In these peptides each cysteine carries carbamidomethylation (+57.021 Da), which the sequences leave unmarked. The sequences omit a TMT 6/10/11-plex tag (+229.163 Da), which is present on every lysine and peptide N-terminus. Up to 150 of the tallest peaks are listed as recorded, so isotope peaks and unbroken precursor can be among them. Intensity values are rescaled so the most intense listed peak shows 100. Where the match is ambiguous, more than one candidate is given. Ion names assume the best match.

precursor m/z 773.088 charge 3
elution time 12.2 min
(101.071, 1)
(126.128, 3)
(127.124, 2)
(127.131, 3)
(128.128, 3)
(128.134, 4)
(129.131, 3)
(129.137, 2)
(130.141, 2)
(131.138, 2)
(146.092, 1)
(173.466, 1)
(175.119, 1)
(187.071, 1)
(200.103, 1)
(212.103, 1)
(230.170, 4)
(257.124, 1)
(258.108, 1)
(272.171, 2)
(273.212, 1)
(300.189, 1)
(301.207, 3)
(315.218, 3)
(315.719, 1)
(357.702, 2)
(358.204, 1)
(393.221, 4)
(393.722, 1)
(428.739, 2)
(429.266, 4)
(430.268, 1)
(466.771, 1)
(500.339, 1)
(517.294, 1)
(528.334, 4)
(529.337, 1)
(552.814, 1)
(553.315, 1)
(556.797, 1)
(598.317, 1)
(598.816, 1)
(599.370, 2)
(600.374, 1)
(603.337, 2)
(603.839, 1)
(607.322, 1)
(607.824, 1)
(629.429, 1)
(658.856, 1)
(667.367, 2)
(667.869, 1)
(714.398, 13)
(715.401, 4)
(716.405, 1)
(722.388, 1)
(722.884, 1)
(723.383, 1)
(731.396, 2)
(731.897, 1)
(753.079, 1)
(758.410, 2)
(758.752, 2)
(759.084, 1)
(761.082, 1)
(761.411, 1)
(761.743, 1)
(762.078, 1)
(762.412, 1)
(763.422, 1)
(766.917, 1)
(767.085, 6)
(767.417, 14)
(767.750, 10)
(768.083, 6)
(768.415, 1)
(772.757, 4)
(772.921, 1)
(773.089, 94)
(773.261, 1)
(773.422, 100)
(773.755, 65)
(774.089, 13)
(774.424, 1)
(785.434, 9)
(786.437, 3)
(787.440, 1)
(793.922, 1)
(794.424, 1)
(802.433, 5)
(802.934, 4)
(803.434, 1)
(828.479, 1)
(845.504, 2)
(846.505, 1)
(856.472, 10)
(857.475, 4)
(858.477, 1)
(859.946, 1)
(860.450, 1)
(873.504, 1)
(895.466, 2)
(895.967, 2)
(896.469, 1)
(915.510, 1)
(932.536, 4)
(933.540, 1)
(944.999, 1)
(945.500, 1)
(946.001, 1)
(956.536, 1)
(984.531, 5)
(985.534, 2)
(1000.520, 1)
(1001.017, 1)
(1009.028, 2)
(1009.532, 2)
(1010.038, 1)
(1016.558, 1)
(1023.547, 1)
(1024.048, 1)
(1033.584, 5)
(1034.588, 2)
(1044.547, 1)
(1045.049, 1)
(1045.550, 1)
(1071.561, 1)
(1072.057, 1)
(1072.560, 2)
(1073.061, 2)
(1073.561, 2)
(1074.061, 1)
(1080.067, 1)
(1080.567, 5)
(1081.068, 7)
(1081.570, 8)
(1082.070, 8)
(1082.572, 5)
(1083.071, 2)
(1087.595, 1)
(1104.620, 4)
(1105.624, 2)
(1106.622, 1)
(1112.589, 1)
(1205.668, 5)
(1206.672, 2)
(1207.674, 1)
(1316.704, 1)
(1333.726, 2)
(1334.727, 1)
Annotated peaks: 773.422 is parent^3 isotope; 773.089 is parent^3; 773.755 is parent^3 2nd isotope; 767.417 is parent-NH3^3; 714.398 is b5; 774.089 is parent^3 3rd isotope; 767.750 is parent-NH3^3 isotope; 856.472 is b7; 785.434 is b6; 767.085 is parent-H2O^3; 768.083 is parent-NH3^3 2nd isotope; 802.433 is y13^2; 1033.584 is y7; 984.531 is b8; 1205.668 is y9; 528.334 is b3; 1104.620 is y8; 715.401 is b5 isotope; 429.266 is b2; 802.934 is y13^2 isotope; 230.170 is cleaved tag; 128.134 is reporter ion; 857.475 is b7 isotope; 932.536 is y6; 128.128 is reporter ion; 129.131 is reporter ion; 127.131 is reporter ion; 126.128 is reporter ion; 786.437 is b6 isotope; 301.207 is b1; 315.218 is y3^2; 272.171 is y2; 599.370 is b4; 1206.672 is y9 isotope; 667.367 is y10^2; 127.124 is reporter ion; 130.141 is reporter ion; 129.137 is reporter ion; 1034.588 is y7 isotope; 1105.624 is y8 isotope; 895.466 is y15^2; 131.138 is reporter ion; 985.534 is b8 isotope; 731.396 is y11^2; 845.504 is y5; 603.337 is y9^2; 895.967 is y15^2 isotope; 1333.726 is y10; 1009.028 is y17^2; 1009.532 is y17^2 isotope; 629.429 is y3; 552.814 is y8^2; 945.500 is y16^2 isotope; 722.884 is y11-NH3^2; 768.415 is parent-NH3^3 3rd isotope; 933.540 is y6 isotope; 766.917 is y12^2; 803.434 is y13^2 2nd isotope; 273.212 is a1; 731.897 is y11^2 isotope; 200.103 is int. AQ; 944.999 is y16^2; 667.869 is y10^2 isotope; 1023.547 is b16^2; 1024.048 is b16^2 isotope; 517.294 is y7^2; 603.839 is y9^2 isotope; 828.479 is y5-NH3; 257.124 is int. QQ; 500.339 is a3; 1016.558 is y7-NH3; 529.337 is b3 isotope; 1334.727 is y10 isotope; 1010.038 is y17^2 2nd isotope; 859.946 is y14^2; 175.119 is y1; 860.450 is y14^2 isotope; 915.510 is y6-NH3; 658.856 is y10-NH3^2; 793.922 is y13-NH3^2; 187.071 is int. AD; 1112.589 is b9; 723.383 is y11-NH3^2 isotope; 858.477 is b7 2nd isotope; 600.374 is b4 isotope; 1087.595 is y8-NH3; 101.071 is imm. Q; 1207.674 is y9 2nd isotope; 258.108 is int. ADA; 1316.704 is y10-NH3; 430.268 is b2 isotope; 846.505 is y5 isotope; 315.719 is y3^2 isotope; 1000.520 is y17-NH3^2; 956.536 is a8; 946.001 is y16^2 2nd isotope; 716.405 is b5 2nd isotope; 896.469 is y15^2 2nd isotope; 466.771 is y6^2; 553.315 is y8^2 isotope; 722.388 is y11-H2O^2; 794.424 is y13-NH3^2 isotope; 787.440 is b6 2nd isotope; 1106.622 is y8 2nd isotope; 1001.017 is y17-NH3^2 isotope
Candidate peptides: {"AQVADAAQQTATSSEKPR": "almost certain, 99%"}
PTMs: only the fixed ones
Monoisotopic mass: 2316.2439 Da
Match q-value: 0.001
Protein: Succinate dehydrogenase [ubiquinone] iron-sulfur subunit, mitochondrial (CTHT_0054850, G0SBU7)
Peptide ends: one end was not made by the enzyme

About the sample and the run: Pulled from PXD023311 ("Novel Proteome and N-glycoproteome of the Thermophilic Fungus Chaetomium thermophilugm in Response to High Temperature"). Sample from Thermochaetoides thermophila. Conditions of this sample: strain: CGMCC 3.17990; material: mycelium; medium: CCM medium; time: 3 days growth; temperature: 30, 50 and 55 °C mixed in one TMT set; fraction: 1. For digestion, trypsin was used. MS2 spectra: HCD, acquired on Q Exactive Plus.